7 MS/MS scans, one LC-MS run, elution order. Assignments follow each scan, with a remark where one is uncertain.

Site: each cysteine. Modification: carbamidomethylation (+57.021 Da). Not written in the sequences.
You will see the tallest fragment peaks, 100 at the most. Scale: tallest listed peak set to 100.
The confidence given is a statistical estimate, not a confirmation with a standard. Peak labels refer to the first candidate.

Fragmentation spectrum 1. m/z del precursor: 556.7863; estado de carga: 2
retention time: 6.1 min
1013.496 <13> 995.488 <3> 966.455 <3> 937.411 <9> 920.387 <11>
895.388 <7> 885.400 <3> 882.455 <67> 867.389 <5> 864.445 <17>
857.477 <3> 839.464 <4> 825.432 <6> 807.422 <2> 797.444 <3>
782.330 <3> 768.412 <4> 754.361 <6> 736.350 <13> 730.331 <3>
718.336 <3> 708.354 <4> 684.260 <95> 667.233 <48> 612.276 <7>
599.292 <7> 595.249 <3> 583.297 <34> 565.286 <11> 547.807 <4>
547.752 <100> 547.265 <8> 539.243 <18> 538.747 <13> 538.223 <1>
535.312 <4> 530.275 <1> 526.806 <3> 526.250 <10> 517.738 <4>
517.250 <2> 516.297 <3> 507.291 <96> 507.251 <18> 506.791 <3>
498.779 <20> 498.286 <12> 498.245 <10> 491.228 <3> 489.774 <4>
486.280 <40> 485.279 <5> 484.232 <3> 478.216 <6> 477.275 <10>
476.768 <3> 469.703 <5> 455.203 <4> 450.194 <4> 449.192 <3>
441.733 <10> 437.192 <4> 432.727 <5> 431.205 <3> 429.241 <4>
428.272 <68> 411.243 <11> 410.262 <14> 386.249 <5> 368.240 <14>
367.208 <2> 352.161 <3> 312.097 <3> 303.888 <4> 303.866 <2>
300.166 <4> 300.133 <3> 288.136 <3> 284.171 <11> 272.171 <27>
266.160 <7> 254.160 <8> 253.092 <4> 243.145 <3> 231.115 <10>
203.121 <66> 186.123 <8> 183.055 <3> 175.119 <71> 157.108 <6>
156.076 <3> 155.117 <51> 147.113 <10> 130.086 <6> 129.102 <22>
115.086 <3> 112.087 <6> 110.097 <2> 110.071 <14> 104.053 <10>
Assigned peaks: 104.053: Imm-M, 110.071: Imm-H, 129.102: y1-18, 130.086: y1-17, 147.113: y1, 203.121: a2, 231.115: b2, 243.145: internal-GGK, 266.160: y2-18, 284.171: y2, 288.136: b3, 300.166: internal-GGGK, 437.192: internal-PW(+15.99)H, 441.733: y8^2, 507.251: y9^2, 530.275: b6, 565.286: y4-18, 583.297: y4, 768.412: y6, 825.432: y7, 882.455: y8, 966.455: b9, 1013.496: y9
Leading candidate: VMGGGKPW(+15.99)HK (fair); alternatively VMGGGKP(+15.99)WHK (speculative)
The site of the modification is ambiguous.

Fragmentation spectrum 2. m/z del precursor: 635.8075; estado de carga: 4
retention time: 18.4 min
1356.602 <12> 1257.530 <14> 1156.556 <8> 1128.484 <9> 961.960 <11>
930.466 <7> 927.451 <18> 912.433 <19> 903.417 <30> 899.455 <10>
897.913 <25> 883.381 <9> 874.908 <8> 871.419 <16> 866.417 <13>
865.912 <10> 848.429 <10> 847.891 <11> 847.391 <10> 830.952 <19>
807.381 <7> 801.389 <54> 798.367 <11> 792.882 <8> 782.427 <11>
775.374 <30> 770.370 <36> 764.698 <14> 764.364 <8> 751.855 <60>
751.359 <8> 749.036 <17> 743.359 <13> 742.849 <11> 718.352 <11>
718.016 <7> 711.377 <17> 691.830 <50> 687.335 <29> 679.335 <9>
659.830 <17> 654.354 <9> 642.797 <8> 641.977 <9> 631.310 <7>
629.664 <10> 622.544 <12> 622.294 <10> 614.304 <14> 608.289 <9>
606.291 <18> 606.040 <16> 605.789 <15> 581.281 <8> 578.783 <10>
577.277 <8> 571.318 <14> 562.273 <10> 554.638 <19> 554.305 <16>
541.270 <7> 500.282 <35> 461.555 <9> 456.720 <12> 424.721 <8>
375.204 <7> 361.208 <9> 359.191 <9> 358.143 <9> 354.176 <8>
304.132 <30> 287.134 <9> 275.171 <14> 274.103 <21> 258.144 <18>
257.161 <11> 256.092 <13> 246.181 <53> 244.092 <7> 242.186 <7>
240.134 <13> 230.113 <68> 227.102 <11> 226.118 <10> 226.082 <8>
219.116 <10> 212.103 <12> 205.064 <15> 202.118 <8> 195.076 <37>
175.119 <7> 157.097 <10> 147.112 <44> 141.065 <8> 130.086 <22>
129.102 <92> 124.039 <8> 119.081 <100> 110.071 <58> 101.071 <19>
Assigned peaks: 101.071: Imm-Q, 110.071: Imm-H, 129.102: y1-18, 130.086: y1-17, 147.112: y1, 202.118: y3^2, 212.103: b2-18, 230.113: b2, 256.092: internal-GTD-18, 257.161: y2-18, 258.144: y2-17, 274.103: internal-GTD, 275.171: y2, 287.134: b3, 354.176: internal-PQQ, 358.143: internal-PEM, 424.721: y8-64^2, 456.720: y8^2, 461.555: b13^3, 500.282: y4, 571.318: y5, 578.783: b11^2, 608.289: internal-PEMLH, 654.354: y6-64, 679.335: y18^3, 691.830: b13^2, 711.377: y7-64, 718.352: y6, 751.359: y20^3, 770.370: y21^3, 775.374: y7, 847.391: y15^2, 847.891: y15^2 M+1, 865.912: y16-64^2, 866.417: y16-64^2 M+1, 897.913: y16^2, 912.433: y8, 961.960: y17^2, 1156.556: b11
Leading candidate: TQGTDLKTSSHPEMLHGM(+15.99)APQQK with an M+2 precursor (firm)

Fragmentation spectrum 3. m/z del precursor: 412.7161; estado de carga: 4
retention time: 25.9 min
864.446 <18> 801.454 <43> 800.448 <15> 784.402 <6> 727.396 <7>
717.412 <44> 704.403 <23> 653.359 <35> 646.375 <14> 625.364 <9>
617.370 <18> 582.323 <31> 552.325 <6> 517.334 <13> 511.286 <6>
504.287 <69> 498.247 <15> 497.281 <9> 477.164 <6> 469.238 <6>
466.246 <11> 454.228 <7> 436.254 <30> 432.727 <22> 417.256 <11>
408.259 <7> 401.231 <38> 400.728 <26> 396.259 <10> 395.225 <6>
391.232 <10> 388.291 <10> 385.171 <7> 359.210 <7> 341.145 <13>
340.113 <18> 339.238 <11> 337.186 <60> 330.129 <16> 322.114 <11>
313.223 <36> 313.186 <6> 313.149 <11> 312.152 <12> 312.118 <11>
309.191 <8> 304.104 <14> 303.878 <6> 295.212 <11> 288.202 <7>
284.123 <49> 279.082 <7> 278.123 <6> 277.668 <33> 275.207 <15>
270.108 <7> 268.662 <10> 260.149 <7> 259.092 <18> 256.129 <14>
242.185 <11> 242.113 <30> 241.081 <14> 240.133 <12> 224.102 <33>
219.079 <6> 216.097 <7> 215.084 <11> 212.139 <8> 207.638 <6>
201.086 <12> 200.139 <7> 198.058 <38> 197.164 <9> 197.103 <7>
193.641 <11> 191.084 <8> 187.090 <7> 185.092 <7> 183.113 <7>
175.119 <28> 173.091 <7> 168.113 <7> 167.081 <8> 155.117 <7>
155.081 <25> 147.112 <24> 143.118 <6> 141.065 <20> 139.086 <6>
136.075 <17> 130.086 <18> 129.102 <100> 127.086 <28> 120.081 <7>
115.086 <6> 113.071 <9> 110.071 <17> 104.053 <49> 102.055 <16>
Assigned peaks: 102.055: Imm-E, 104.053: Imm-M, 129.102: y1-18, 130.086: y1-17, 147.112: y1, 183.113: b2-17, 200.139: b2, 207.638: b4^2, 270.108: internal-TD(-18.01)A, 275.207: y2, 295.212: b3-18, 312.118: internal-AEE-18, 312.152: internal-ITD(-18.01), 313.223: b3, 330.129: internal-AEE, 341.145: internal-TD(-18.01)AA, 359.210: y6^2, 388.291: y3, 396.259: b4-18, 400.728: y7-64^2, 432.727: y7^2, 466.246: y8-64^2, 477.164: internal-M(+15.99)AEE, 498.247: y8^2, 511.286: b5, 517.334: y4, 582.323: b6, 625.364: a7, 646.375: y5, 653.359: b7, 717.412: y6, 784.402: b8, 800.448: y7-64, 864.446: y7
Leading candidate: KAITD(-18.01)AAMM(+15.99)AEELKK (tentative); alternatively KAIT(-18.01)DAAMM(+15.99)AEELKK (speculative)
The site of the modification is ambiguous.

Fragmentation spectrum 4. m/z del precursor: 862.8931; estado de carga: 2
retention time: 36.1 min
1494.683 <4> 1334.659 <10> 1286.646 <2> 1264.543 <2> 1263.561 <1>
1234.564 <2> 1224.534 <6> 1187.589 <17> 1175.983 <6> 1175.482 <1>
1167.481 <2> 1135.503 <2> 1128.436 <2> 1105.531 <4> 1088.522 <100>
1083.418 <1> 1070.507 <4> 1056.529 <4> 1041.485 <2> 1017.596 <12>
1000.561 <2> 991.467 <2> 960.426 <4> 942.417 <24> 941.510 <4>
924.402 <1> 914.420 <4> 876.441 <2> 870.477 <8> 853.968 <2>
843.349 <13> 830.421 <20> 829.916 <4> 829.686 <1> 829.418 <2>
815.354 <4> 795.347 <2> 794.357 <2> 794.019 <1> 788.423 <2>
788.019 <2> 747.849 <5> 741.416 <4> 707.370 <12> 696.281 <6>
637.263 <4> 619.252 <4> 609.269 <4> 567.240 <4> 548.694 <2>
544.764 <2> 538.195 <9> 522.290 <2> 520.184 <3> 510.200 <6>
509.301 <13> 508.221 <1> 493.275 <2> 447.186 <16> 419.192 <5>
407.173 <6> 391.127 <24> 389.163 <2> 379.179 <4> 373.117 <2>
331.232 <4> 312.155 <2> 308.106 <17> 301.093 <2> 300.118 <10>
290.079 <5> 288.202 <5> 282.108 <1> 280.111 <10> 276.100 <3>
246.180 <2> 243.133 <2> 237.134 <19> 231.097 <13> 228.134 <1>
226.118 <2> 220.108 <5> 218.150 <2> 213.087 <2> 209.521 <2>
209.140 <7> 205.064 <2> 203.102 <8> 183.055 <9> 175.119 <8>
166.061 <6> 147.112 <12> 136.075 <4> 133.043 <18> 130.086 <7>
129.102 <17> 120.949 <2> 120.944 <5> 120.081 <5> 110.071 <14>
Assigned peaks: 120.081: Imm-F, 129.102: y1-18, 130.086: y1-17, 133.043: Imm-C(cam), 147.112: y1, 203.102: a2, 213.087: b2-18, 231.097: b2, 246.180: y2, 312.155: internal-VPD, 373.117: b3-18, 391.127: b3, 407.173: internal-CFV, 510.200: a4, 520.184: b4-18, 522.290: y4, 538.195: b4, 544.764: y9^2, 567.240: internal-PDD(-18.01)KE, 609.269: a5, 619.252: b5-18, 637.263: b5, 696.281: internal-PDD(-18.01)KEE, 747.849: y12^2, 876.441: y7, 991.467: y8, 1070.507: y9-18, 1088.522: y9, 1187.589: y10, 1334.659: y11, 1494.683: y12
Leading candidate: TECFVPDD(-18.01)KEEFVK (tentative); alternatively TECFVPD(-18.01)DKEEFVK (speculative); alternatively TECFVPDDKE(-18.01)EFVK (speculative)
The site of the modification is ambiguous.

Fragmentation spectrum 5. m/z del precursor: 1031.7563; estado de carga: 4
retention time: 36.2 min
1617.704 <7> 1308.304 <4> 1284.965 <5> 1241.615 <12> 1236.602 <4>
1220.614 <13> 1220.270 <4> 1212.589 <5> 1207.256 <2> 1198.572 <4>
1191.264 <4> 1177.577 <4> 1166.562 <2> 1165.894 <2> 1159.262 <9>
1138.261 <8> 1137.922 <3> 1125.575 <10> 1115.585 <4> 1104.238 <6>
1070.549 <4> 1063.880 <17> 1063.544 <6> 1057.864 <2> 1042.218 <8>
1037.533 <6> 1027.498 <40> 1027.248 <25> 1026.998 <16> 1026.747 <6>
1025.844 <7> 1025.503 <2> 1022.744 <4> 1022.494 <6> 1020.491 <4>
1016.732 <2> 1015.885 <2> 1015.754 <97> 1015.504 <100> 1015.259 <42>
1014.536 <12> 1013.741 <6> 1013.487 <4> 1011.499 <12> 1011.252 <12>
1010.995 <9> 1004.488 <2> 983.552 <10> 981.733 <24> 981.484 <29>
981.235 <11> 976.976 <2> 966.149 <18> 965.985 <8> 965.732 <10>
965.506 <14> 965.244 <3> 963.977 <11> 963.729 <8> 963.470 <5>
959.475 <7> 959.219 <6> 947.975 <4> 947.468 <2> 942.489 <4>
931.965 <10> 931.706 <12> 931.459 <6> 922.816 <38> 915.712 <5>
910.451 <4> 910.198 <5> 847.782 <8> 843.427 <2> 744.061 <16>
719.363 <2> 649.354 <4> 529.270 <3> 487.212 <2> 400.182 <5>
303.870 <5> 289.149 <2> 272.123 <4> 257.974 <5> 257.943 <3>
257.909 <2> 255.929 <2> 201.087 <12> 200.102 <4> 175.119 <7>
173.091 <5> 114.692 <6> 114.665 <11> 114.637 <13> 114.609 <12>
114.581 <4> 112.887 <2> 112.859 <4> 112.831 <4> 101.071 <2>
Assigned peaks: 101.071: Imm-Q, 173.091: a2, 175.119: y1, 201.087: b2, 272.123: b3, 400.182: b4, 487.212: b5, 529.270: y5, 744.061: y20^3, 843.427: y8, 847.782: y23^3, 922.816: y25^3, 942.489: y9, 963.470: y33^4, 963.729: y33^4 M+1, 963.977: y33^4 M+2, 965.506: y26^3, 981.235: y34^4, 981.484: y34^4 M+1, 981.733: y34^4 M+2, 1013.487: y35^4, 1013.741: y35^4 M+1, 1014.536: y27^3, 1026.747: prec-18^4, 1026.998: prec-17^4, 1027.248: prec-17^4 M+1, 1027.498: prec-17^4 M+2, 1037.533: y19^2, 1063.544: y28^3, 1063.880: y28^3 M+1, 1070.549: y10, 1115.585: y20^2, 1125.575: y29^3, 1159.262: y30^3, 1198.572: b31^3, 1212.589: y31^3, 1241.615: y32^3
Leading candidate: AEAQSCTWM(+15.99)FKPQPVDRPVGSREQHLQVSQVPAGER with an M+2 precursor (fair); alternatively AEAQSCTW(+15.99)MFKPQPVDRPVGSREQHLQVSQVPAGER with an M+2 precursor (speculative)
The site of the modification is ambiguous.

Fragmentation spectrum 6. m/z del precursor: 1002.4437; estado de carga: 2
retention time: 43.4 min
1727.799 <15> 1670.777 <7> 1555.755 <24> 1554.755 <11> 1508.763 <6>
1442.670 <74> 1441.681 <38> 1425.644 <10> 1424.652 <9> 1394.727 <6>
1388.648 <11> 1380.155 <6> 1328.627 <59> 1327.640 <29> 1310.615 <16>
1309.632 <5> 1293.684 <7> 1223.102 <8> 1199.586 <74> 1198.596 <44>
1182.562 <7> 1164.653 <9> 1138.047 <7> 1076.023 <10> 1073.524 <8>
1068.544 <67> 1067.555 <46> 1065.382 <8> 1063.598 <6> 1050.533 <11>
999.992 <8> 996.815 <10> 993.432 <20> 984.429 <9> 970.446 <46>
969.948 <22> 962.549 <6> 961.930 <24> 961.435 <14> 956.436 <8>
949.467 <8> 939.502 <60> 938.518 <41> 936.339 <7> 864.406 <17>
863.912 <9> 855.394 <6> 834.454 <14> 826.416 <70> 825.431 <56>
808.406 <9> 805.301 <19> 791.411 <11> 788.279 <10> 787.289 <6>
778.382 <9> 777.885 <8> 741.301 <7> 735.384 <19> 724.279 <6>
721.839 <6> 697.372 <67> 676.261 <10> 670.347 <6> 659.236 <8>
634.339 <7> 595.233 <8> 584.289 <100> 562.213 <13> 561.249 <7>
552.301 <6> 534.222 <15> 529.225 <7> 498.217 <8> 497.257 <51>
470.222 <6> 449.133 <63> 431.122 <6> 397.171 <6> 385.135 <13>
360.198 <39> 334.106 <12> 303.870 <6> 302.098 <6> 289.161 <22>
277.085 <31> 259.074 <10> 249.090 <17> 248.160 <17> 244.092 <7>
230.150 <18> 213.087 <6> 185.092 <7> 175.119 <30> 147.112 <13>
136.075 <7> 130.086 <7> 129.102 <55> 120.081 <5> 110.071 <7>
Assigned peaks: 110.071: Imm-H, 175.119: y1, 213.087: b2-64, 244.092: internal-NE, 249.090: a2, 259.074: b2-18, 277.085: b2, 289.161: y2, 302.098: internal-EGD, 334.106: b3, 360.198: y3, 385.135: b4-64, 431.122: b4-18, 449.133: b4, 497.257: y4, 498.217: b5-64, 534.222: a5, 562.213: b5, 584.289: y5, 659.236: b6-17, 676.261: b6, 697.372: y6, 721.839: y12^2, 741.301: b7-64, 778.382: y13^2, 787.289: b7-18, 788.279: b7-17, 805.301: b7, 808.406: y7-18, 826.416: y7, 855.394: y15-18^2, 864.406: y15^2, 936.339: b8, 939.502: y8, 970.446: prec-64^2, 993.432: prec-18^2, 1050.533: y9-18, 1065.382: b9, 1068.544: y9, 1182.562: y10-17, 1199.586: y10, 1310.615: y11-18, 1328.627: y11, 1424.652: y12-18, 1425.644: y12-17, 1442.670: y12, 1555.755: y13, 1670.777: y14, 1727.799: y15
Leading candidate: M(+15.99)EGDLNEMEIQ(+0.98)LSHANR (good)

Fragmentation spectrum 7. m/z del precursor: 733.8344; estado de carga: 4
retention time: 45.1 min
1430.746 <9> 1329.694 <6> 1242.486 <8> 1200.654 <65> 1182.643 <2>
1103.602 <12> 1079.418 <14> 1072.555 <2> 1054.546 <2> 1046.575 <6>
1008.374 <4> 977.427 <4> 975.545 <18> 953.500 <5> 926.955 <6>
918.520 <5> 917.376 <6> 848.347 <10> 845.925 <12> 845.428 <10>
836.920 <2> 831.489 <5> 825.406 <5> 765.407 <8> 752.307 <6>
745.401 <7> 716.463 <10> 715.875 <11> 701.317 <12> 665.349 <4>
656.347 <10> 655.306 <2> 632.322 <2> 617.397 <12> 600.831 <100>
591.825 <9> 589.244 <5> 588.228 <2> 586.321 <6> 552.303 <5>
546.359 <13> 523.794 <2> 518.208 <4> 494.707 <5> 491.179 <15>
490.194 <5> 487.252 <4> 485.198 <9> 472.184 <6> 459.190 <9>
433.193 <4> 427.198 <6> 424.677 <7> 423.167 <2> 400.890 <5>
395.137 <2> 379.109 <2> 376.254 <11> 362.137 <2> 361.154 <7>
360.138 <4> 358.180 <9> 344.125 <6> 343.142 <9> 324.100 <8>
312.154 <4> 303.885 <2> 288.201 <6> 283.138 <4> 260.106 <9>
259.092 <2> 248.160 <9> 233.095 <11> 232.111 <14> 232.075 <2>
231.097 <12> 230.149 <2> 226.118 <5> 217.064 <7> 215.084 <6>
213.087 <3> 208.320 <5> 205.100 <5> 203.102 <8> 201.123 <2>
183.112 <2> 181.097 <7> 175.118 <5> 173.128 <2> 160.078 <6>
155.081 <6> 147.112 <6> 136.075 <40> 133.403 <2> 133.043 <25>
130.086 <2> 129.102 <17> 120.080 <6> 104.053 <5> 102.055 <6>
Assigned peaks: 102.055: Imm-E, 104.053: Imm-M, 129.102: y1-18, 130.086: y1-17, 133.043: Imm-C(cam), 136.075: Imm-Y, 147.112: y1, 155.081: internal-PG, 173.128: internal-VT-28, 183.112: internal-VT-18, 201.123: internal-VT, 203.102: internal-TE-28, 205.100: a2, 213.087: internal-TE-18, 215.084: b2-18, 226.118: internal-PGA, 230.149: y2-18, 231.097: internal-TE, 232.075: internal-CA, 232.111: internal-CV-28, 233.095: b2, 248.160: y2, 259.092: internal-EE, 260.106: internal-CV, 283.138: internal-PGAG, 324.100: internal-YC, 343.142: internal-CVT-18, 344.125: b3-18, 358.180: internal-PLM(+15.99), 360.138: internal-TEE, 361.154: internal-CVT, 362.137: b3, 376.254: y3, 379.109: internal-M(+15.99)CA, 395.137: internal-CAY, 400.890: y13^3, 423.167: internal-YCV, 485.198: internal-PGAGSD, 490.194: internal-CVTE, 491.179: b4, 518.208: internal-PLM(+15.99)C, 523.794: y11^2, 546.359: y5, 552.303: y12^2, 588.228: b5, 589.244: internal-PLM(+15.99)CA, 591.825: y13-18^2, 600.831: y13^2, 617.397: y6, 656.347: y14-18^2, 665.349: y14^2, 701.317: b6, 715.875: y15^2, 716.463: y7, 752.307: internal-PLM(+15.99)CAY, 765.407: y16^2, 831.489: y8, 836.920: y17-17^2, 845.428: y17^2, 845.925: y17^2 M+1, 848.347: b7, 918.520: y9, 926.955: y18^2, 975.545: y10, 1008.374: b8, 1046.575: y11, 1079.418: b9, 1103.602: y12, 1182.643: y13-18, 1200.654: y13, 1242.486: b10, 1329.694: y14, 1430.746: y15
Leading candidate: MTEEPLM(+15.99)CAYCVTEPGAGSDVAGIKTK with an M+1 precursor (firm)

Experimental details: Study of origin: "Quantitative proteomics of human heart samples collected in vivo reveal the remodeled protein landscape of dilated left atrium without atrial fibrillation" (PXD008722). The sample analysed here came from Homo sapiens. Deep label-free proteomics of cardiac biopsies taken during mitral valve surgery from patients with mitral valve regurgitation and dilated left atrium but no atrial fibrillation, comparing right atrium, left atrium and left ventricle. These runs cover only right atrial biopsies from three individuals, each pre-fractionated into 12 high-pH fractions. Sample conditions: material: right atrium biopsy; clinical group: mitral valve regurgitation; fraction: 12. Digestion protease: trypsin. Acquisition details: instrument Q Exactive, fragmentation HCD.